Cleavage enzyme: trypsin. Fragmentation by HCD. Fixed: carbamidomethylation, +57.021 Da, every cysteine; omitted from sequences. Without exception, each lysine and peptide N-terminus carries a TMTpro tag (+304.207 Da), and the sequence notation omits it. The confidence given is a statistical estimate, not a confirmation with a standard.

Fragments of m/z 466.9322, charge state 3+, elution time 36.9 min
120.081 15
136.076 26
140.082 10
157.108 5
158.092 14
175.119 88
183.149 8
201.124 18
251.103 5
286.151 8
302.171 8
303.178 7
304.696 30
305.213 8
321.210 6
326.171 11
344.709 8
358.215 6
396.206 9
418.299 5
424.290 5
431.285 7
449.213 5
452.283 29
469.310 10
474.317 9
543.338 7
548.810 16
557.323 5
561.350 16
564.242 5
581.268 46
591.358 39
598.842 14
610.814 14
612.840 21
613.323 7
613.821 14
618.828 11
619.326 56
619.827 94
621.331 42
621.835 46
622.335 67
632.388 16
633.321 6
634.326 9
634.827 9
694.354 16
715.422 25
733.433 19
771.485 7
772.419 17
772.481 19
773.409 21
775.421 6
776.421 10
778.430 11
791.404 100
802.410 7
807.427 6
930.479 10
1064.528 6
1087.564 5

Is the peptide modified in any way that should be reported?
Modifications to report: none.

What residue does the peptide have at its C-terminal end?
R (arginine).

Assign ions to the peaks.
175.119 -> y1 +R | 303.178 -> y2 +Q | 581.268 -> y4 +DY | 694.354 -> y5 +L | 791.404 -> y6 +P | 396.206 -> y6++ | 452.283 -> b1 +F | 304.696 -> b2++ +R | 548.810 -> b6++ | 612.840 -> b7++ +Q | 157.108 -> y1-H2O | 158.092 -> y1-NH3 | 286.151 -> y2-NH3 | 449.213 -> y3-NH3 | 564.242 -> y4-NH3 | 930.479 -> y7-NH3 | 591.358 -> b2-NH3 | 344.709 -> b3-NH3++ | 424.290 -> a1 | 326.171 -> internal PLD | 120.081 -> imm. F | 136.076 -> imm. Y | 305.213 -> whole tag

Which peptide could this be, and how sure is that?
FRPLDYQR
P(correct): 99%